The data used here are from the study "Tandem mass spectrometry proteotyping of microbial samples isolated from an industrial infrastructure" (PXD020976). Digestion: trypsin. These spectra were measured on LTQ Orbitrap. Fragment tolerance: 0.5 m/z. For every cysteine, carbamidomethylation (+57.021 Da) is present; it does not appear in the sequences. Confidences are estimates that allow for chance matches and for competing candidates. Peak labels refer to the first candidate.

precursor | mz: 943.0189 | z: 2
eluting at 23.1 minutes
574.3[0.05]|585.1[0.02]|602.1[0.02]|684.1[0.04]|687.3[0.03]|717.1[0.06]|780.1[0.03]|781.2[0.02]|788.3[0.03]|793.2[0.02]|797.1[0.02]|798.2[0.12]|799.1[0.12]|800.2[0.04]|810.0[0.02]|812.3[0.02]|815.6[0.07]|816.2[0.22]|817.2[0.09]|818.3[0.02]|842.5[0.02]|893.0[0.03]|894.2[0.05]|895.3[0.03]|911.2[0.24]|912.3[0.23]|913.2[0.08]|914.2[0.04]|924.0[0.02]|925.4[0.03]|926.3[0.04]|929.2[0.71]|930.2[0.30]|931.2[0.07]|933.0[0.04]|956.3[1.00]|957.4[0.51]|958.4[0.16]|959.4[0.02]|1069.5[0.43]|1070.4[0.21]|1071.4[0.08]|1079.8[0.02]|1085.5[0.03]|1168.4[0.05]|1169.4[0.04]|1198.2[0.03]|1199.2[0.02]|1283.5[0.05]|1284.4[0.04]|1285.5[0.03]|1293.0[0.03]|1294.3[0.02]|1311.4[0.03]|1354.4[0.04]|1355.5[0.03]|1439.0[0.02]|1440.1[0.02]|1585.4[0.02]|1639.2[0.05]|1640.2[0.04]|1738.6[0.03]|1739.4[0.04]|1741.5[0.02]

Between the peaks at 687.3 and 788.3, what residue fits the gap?
The gap comes to 101.0. The residue that fits is threonine (T), residue mass 101.0.

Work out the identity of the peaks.
574.3: y5
585.1: b6-NH3
602.1: b6
687.3: y6
717.1: b7
788.3: y7
798.2: b8-H2O
816.2: b8
817.2: b8 13C
911.2: b9-H2O
929.2: b9
930.2: b9 13C
956.3: y9
957.4: y9 13C
1069.5: y10
1070.4: y10 13C
1168.4: y11
1169.4: y11 13C
1198.2: b12
1199.2: b12 13C
1294.3: b13-NH3
1311.4: b13
1738.6: b17
1739.4: b17 13C

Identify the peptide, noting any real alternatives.
NSVTEADVLPATIQTVVK
Posterior probability: 99%
Other contenders: n/a

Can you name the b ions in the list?
b6, b7, b8, b9, b12, b13 and b17.